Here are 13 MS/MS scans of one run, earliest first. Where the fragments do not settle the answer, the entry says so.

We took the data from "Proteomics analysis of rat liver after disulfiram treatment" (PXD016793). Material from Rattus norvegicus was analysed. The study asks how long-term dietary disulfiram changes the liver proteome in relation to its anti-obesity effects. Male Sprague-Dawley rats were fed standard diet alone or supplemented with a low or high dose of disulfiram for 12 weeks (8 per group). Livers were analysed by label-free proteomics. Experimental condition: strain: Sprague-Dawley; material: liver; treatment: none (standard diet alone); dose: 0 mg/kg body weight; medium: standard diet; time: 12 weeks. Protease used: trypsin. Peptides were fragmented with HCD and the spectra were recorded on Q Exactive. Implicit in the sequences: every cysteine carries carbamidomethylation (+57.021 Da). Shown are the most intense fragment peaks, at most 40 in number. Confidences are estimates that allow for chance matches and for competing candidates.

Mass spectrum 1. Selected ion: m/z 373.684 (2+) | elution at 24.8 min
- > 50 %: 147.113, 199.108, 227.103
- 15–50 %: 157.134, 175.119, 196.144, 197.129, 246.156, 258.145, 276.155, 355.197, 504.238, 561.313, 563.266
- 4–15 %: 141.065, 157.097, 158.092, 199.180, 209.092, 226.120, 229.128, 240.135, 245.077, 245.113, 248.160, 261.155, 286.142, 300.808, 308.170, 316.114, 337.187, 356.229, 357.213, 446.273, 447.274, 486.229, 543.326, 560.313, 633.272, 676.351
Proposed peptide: LGSCPGR, probability 85%
Calculated mass: 745.3541 Da
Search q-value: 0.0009
Species: Rattus norvegicus
Order not fixed by the main ion series: G2-S3, C4-G6
Interpreted peaks:
m/z 158.092: y1-NH3
m/z 175.119: y1
m/z 240.135: b3-H2O
m/z 245.113: y4++
m/z 258.145: b3
m/z 633.272: y6

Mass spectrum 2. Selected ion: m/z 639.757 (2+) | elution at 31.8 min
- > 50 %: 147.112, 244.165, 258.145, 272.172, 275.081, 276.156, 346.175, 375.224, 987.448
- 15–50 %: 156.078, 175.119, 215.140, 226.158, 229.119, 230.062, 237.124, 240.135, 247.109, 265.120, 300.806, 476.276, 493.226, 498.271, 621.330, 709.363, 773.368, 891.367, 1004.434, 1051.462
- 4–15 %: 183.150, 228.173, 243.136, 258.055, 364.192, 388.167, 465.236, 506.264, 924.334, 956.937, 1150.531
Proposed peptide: CNINCEEDPK, probability 90%
Calculated mass: 1277.5016 Da
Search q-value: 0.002
Species: Rattus norvegicus
Order not fixed by the main ion series: C1-N2, N4-D8
Interpreted peaks:
m/z 147.112: y1
m/z 244.165: y2
m/z 258.055: b2-NH3
m/z 275.081: b2
m/z 388.167: b3
m/z 1004.434: y8

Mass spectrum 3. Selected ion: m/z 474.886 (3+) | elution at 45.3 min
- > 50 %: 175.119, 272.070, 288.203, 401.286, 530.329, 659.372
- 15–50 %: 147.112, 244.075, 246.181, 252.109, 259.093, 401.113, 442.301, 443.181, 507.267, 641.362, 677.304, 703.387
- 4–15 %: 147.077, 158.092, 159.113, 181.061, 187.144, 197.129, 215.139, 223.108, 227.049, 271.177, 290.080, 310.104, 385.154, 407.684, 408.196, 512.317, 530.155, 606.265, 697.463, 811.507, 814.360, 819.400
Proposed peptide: GSSYTIHAEGNMR, probability 90%
Calculated mass: 1421.6358 Da
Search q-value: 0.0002
Species: Rattus norvegicus
Order not fixed by the main ion series: G1-I6, E9-M12
Interpreted peaks:
m/z 158.092: y1-NH3
m/z 175.119: y1
m/z 407.684: y7++
m/z 606.265: y5
m/z 677.304: y6
m/z 814.360: y7
Likely interfering peptide: HNGVVPVVK/2 at m/z 474.78, with y1 147.112, y2 246.181, b2 252.109, b4 408.196, y4 442.301, b5 507.267, y7 697.463, b7 703.387, y8 811.507

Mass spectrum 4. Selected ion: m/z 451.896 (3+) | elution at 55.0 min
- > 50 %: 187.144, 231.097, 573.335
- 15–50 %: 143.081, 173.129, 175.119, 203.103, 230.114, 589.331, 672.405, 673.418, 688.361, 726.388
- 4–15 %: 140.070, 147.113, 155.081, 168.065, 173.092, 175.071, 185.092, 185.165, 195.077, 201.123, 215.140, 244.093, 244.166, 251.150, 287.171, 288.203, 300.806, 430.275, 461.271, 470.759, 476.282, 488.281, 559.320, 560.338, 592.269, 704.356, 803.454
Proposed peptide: AAEAGDLHTALER, probability 90%
Calculated mass: 1352.6684 Da
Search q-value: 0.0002
Species: Rattus norvegicus
Order not fixed by the main ion series: E3-L7, A10-E12
Interpreted peaks:
m/z 143.081: b2
m/z 175.119: y1
m/z 488.281: y4
m/z 589.331: y5
m/z 726.388: y6

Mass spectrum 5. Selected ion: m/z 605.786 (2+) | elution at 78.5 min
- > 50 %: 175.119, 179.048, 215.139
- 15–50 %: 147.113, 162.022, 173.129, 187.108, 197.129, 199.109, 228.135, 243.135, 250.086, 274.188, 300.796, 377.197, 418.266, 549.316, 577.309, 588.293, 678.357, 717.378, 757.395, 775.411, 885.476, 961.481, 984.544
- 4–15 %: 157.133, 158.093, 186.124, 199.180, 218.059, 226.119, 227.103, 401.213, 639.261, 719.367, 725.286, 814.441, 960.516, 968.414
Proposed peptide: KLMMSQLEAC, probability 90%
Calculated mass: 1209.5556 Da
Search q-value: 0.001
Species: Rattus norvegicus
Order not fixed by the main ion series: K1-Q6, L7-E8
Interpreted peaks:
m/z 179.048: y1
m/z 250.086: y2
m/z 719.367: b6
m/z 814.441: b7-H2O
m/z 961.481: b8

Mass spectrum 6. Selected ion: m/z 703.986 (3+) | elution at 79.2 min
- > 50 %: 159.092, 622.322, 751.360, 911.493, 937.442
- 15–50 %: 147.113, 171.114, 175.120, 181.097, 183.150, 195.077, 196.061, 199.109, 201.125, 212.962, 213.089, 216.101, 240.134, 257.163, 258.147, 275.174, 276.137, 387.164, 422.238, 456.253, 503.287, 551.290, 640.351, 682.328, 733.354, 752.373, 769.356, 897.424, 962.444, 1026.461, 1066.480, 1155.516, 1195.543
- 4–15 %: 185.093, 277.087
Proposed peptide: EM(+15.99)KPPTSQEEWEAEFQK, probability 99%
Calculated mass: 2108.9361 Da
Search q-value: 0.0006
Species: Rattus norvegicus
Order not fixed by the main ion series: E1-M2, K3-Q8
Interpreted peaks:
m/z 147.113: y1
m/z 159.092: Imm-W
m/z 171.114: internal PT-CO
m/z 181.097: internal PT-H2O
m/z 199.109: internal PT
m/z 213.089: b2-CH4SO
m/z 216.101: internal SQ
m/z 257.163: y2-H2O
m/z 258.147: y2-NH3
m/z 275.174: y2
m/z 276.137: internal M(+15.99)K
m/z 277.087: b2
m/z 387.164: b3-H2O
m/z 422.238: y3
m/z 551.290: y4
m/z 622.322: y5
m/z 682.328: b6-H2O
m/z 733.354: y6-H2O
m/z 751.360: y6
m/z 769.356: b7-H2O
m/z 897.424: b8-H2O
m/z 937.442: y7
m/z 1026.461: b9-H2O
m/z 1066.480: y8
m/z 1155.516: b10-H2O
m/z 1195.543: y9

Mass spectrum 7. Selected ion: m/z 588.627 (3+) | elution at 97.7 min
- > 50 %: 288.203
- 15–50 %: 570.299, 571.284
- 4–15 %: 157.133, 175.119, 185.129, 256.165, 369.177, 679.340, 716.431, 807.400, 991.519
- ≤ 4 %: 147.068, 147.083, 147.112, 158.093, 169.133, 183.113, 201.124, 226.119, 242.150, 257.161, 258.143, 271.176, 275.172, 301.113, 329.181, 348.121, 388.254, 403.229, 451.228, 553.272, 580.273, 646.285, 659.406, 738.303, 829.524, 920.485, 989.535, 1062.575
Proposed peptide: QVAEM(+15.99)AECIGSALIQK, probability 90%
Calculated mass: 1762.8594 Da
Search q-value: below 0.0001
Species: Rattus norvegicus
Order not fixed by the main ion series: Q1-A6, S11-L13
Interpreted peaks:
m/z 147.112: y1
m/z 257.161: y2-H2O
m/z 258.143: y2-NH3
m/z 271.176: a3
m/z 275.172: y2
m/z 388.254: y3
m/z 646.285: b6
m/z 659.406: y6
m/z 716.431: y7
m/z 829.524: y8
m/z 989.535: y9
Likely interfering peptide: LAALQVEFER/2 at m/z 588.33, with y1 175.119, b2 185.129, b3 256.165, y3 451.228, y4 580.273, y5 679.340, y6 807.400, y7 920.485, y8 991.519

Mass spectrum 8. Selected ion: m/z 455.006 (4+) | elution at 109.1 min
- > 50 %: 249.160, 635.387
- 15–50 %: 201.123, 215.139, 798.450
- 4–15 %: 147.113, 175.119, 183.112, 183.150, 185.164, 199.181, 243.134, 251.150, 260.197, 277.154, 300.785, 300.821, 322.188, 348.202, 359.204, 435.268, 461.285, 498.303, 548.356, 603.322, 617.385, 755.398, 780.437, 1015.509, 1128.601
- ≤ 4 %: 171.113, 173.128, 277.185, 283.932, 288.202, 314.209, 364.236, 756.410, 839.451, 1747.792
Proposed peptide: IEVPLHLLM(+15.99)EQTHLK, probability 90%
Calculated mass: 1815.9917 Da
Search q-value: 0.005
Species: Rattus norvegicus
Order not fixed by the main ion series: I1-E2, V3-H6, L8-M9, E10-Q11, T12-H13
Interpreted peaks:
m/z 147.113: y1
m/z 215.139: a2
m/z 243.134: b2
m/z 260.197: y2
m/z 314.209: a3
m/z 498.303: y4
m/z 755.398: y6
m/z 1015.509: y8
m/z 1128.601: y9

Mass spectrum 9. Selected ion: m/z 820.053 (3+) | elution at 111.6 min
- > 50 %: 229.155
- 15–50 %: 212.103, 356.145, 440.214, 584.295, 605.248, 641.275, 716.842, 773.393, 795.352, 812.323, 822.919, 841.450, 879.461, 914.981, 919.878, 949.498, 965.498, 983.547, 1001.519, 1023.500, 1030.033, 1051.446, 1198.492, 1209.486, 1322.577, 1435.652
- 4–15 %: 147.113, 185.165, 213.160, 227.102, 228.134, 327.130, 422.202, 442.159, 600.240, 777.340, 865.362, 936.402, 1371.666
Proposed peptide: M(+15.99)LSHDPDPNGELLPGSPTPEEPI, probability 90%
Calculated mass: 2457.1370 Da
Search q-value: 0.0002
Species: Rattus norvegicus
Order not fixed by the main ion series: M1-D5, P6-D7, P8-E11, P14-T18, P19-E21, P22-I23
Interpreted peaks:
m/z 229.155: y2
m/z 327.130: internal DPN
m/z 356.145: internal PEE
m/z 440.214: internal PGSPT
m/z 584.295: y5
m/z 600.240: b5
m/z 605.248: b11++
m/z 812.323: b7
m/z 1023.500: y10
m/z 1209.486: b11
m/z 1322.577: b12
m/z 1435.652: b13

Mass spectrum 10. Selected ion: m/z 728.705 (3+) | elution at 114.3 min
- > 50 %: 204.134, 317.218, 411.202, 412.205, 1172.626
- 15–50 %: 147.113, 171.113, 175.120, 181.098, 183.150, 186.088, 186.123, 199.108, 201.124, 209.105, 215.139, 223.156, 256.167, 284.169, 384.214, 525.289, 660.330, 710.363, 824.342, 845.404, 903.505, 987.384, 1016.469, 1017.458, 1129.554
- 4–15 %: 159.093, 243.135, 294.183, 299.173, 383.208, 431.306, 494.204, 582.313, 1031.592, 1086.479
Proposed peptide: GQILTM(+15.99)ANPIIGNGGAPDTTAR, probability 90%
Calculated mass: 2183.1005 Da
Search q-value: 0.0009
Species: Rattus norvegicus
Order not fixed by the main ion series: G1-Q2, L4-M6, A7-N8, P9-I10, G12-A21
Interpreted peaks:
m/z 175.120: y1
m/z 186.088: b2
m/z 299.173: b3
m/z 660.330: b6
m/z 845.404: b8
m/z 1016.469: y11
m/z 1129.554: y12

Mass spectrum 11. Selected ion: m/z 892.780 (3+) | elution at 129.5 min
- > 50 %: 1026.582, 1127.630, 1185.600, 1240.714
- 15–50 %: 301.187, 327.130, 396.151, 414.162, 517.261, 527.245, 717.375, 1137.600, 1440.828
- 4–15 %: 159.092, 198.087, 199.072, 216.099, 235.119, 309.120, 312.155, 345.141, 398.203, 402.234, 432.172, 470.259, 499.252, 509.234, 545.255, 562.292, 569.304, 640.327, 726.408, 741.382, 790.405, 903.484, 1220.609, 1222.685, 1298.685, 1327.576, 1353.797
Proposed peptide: TCEEHQLCVVAVLPHILDTGATGR, probability 60%
Interpreted peaks:
m/z 562.292: y6
m/z 569.304: y11++
m/z 790.405: y8
m/z 903.484: y9
m/z 1137.600: y11
m/z 1327.576: b11
Likely interfering peptide: ESQSILTPLVSLDTPGK/2 at m/z 892.98, with y3 301.187, b3 345.141, y4 402.234, b4 432.172, y5 517.261, b5 545.255, y7 717.375, y10 1026.582, y11 1127.630, y12 1240.714, y13 1353.797, y14 1440.828

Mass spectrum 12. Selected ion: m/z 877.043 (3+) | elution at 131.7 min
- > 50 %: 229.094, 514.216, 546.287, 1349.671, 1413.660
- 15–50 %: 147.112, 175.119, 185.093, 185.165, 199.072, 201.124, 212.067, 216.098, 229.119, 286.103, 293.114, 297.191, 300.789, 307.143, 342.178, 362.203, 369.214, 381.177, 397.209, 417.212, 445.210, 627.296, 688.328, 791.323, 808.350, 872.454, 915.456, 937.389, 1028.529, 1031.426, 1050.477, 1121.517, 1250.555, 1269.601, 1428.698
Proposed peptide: M(+15.99)SNWQGAIDSCLEALEM(+15.99)DPSNTK, probability 90%
Calculated mass: 2628.1142 Da
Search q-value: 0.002
Order not fixed by the main ion series: M1-A7, I8-L12, M17-D18, P19-S20, N21-T22
Interpreted peaks:
m/z 147.112: y1
m/z 362.203: y3
m/z 546.287: y5
m/z 791.323: b7
m/z 808.350: y7
m/z 937.389: y8
m/z 1050.477: y9
m/z 1121.517: y10
m/z 1250.555: y11

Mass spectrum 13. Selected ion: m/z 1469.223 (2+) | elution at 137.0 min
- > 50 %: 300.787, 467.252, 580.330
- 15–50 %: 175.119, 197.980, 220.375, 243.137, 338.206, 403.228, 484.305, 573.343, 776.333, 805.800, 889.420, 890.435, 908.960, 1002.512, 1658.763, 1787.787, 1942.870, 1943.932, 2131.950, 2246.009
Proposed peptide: (-17.03)-QILEILNSTGVEYETFDILEDEEVR, probability 90%
Calculated mass: 2936.4179 Da
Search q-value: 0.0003
Species: Rattus norvegicus
Order not fixed by the main ion series: Q1-L3, L6-T9, G10-D17, E20-E22, E23-V24
Interpreted peaks:
m/z 175.119: y1
m/z 338.206: b3
m/z 403.228: y3
m/z 467.252: b4
m/z 580.330: b5
m/z 776.333: y6
m/z 889.420: y7
m/z 1002.512: y8
m/z 1942.870: y16